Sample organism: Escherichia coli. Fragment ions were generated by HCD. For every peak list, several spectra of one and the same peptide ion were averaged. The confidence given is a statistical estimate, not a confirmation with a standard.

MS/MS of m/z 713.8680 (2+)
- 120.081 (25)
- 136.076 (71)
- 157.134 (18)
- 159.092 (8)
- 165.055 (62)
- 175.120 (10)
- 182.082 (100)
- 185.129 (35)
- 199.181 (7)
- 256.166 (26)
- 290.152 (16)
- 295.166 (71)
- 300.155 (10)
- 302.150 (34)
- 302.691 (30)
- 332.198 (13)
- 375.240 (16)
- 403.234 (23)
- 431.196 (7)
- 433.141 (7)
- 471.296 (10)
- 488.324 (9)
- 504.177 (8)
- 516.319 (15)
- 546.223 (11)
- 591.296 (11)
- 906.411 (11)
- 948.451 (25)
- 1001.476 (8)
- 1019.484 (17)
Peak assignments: 182.082 (y(1) +Y), 295.166 (y(2) +L), 185.129 (b(2) +LA), 256.166 (b(3) +A), 403.234 (b(4) +F), 516.319 (b(5) +L), 948.451 (b(9)), 1019.484 (b(10) +A), 1001.476 (b(10)-H2O), 157.134 (a(2)), 375.240 (a(4)), 488.324 (a(5)), 290.152 (internal-AAF), 300.155 (internal-DAI), 302.150 (internal-LGM), 332.198 (internal-AFL), 431.196 (internal-LGME), 433.141 (internal-GMED), 120.081 (imm F), 136.076 (imm Y)
Leading candidate: LAAFLGMEDAILY
Confidence: 99%
Could also be: none
Chemical formula: C67H103N13O19S
Calculated monoisotopic mass: 1425.7214 Da
Share of listed intensity explained: 77%
Backbone bonds with an ion: 8 of 12
Protein match: 2-amino-3-ketobutyrate coenzyme A ligase (kbl, P0AB77)
Position in protein: 96-108
Stretches of unproven order: L1-A2, G6-D9